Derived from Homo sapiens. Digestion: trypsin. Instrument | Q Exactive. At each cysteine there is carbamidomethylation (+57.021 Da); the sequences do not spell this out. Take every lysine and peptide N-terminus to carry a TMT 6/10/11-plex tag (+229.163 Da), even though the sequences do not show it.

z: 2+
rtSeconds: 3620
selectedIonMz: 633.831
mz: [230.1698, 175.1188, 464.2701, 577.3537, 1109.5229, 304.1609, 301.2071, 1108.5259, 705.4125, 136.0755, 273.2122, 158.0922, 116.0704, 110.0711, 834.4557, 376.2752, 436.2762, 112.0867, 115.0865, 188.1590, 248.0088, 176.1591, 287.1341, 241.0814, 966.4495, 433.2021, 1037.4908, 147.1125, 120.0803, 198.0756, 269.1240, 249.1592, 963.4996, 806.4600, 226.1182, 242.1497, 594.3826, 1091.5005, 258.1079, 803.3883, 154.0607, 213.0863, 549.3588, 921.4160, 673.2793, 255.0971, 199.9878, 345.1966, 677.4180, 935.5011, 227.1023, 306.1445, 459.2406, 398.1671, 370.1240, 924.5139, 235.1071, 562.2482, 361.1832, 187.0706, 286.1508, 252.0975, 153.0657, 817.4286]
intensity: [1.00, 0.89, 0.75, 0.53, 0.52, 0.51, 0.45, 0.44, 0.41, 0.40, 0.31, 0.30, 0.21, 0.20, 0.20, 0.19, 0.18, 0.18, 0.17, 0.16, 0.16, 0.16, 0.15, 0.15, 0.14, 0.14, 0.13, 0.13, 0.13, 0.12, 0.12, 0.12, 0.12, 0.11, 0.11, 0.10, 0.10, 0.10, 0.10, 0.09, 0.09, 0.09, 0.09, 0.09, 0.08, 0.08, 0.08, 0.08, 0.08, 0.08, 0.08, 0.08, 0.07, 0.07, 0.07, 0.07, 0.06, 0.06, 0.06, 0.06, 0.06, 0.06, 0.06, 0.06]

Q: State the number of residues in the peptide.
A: The peptide is 8 residues long.

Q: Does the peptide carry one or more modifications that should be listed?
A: No modifications to list.

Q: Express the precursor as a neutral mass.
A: 1265.647 Da, i.e. (m/z − 1.00728) × 2.

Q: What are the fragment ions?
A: immonium R-NH3 112.0867, immonium Y 136.0755, y1-NH3 158.0922, y1 175.1188, tag ion 230.1698, LQ internal 242.1497, QE internal 258.1079, a1 273.2122, y2-H2O 286.1508, y2-NH3 287.1341, b1 301.2071, y2 304.1609, y3 433.2021, a2 436.2762, b2 464.2701, a3 549.3588, y4 562.2482, b3 577.3537, y5-NH3 673.2793, a4 677.4180, b4 705.4125, y6 803.3883, a5 806.4600, b5-NH3 817.4286, b5 834.4557, a6 935.5011, b6 963.4996, y7 966.4495

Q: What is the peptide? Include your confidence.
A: AYLQEEER (prob. 99%)

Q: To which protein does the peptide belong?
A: Inositol 1,4,5-trisphosphate-gated calcium channel ITPR3 (ITPR3, Q14573), residues 2032 to 2039.

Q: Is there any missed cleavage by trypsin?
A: Count: 0.

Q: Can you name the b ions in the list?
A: b1, b2, b3, b4, b5 and b6.

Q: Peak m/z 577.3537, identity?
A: The peak at m/z 577.3537 is the ion b3, which here means the first 3 residues (AYL), charge 1+.